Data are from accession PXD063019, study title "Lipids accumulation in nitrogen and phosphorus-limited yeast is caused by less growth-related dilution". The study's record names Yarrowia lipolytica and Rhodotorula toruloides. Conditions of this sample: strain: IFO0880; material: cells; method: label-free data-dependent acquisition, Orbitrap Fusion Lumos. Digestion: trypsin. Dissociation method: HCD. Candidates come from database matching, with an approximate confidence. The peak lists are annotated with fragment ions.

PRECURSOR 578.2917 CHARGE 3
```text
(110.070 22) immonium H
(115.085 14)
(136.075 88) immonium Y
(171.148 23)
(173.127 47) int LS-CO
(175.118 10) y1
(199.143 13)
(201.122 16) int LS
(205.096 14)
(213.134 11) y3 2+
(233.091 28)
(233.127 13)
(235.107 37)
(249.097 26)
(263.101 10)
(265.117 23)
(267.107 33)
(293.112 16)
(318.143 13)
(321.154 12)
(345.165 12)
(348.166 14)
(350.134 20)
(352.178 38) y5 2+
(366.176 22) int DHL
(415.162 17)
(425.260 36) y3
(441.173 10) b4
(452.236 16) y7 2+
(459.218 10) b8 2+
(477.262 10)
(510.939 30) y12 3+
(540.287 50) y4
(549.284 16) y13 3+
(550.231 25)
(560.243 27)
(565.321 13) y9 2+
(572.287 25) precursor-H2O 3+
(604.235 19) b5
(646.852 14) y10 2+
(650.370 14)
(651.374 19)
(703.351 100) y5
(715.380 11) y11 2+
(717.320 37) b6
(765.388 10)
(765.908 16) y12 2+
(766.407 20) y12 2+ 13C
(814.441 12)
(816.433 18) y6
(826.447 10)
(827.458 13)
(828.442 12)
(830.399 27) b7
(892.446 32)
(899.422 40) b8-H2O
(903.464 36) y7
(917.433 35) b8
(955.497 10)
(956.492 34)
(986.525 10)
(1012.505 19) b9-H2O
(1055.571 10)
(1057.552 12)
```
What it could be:
1) SDTHYLLSIYDHLR (confidence 99%)
Matched intensity: 59%; Bond coverage: 12 of 13; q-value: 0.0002; Measured neutral mass: 1731.853 Da; Residues whose order the peaks leave open: H12-L13